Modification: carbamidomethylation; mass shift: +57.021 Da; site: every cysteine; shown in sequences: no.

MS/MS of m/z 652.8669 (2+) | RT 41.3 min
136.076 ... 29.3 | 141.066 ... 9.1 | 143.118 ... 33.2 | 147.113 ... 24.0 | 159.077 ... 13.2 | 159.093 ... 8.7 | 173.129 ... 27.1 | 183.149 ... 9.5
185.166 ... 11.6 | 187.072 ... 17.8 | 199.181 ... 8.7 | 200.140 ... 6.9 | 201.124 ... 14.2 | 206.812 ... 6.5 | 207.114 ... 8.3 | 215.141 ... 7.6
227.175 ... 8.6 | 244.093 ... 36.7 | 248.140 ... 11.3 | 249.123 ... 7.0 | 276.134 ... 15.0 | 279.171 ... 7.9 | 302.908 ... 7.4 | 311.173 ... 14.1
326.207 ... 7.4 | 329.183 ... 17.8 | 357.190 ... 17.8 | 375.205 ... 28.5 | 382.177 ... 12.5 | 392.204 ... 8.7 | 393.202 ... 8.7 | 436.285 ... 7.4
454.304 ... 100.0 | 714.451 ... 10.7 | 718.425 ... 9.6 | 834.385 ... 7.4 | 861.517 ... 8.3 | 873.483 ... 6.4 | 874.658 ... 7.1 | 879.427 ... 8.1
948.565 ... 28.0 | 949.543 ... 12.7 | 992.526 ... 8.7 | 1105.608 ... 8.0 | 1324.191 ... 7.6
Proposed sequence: GEGISFFIPPIK (99%)
Chemical formula: C64H97N13O16; Calculated mass: 1303.7176 Da; Error: +1.2 ppm; Explained intensity: 37%; Cleavages seen: 7 of 11; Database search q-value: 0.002; Measured neutral mass: 1303.719 Da
Fragment assignments: y1 147.113, a2 159.077, b2 187.072, b3 244.093, int SFF 382.177, y4 454.304, y6 714.451, y7 861.517, y8 948.565

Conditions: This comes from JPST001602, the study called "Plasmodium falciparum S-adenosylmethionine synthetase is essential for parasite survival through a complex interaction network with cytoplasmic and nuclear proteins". Conditions of this sample: organism: Plasmodium falciparum; strain: NF54; extract: streptavidin pull-down of biotinylated proteins; method: nanoLC-MS/MS Orbitrap Exploris 480 DDA positive mode. Digested with trypsin. Fragmentation: HCD.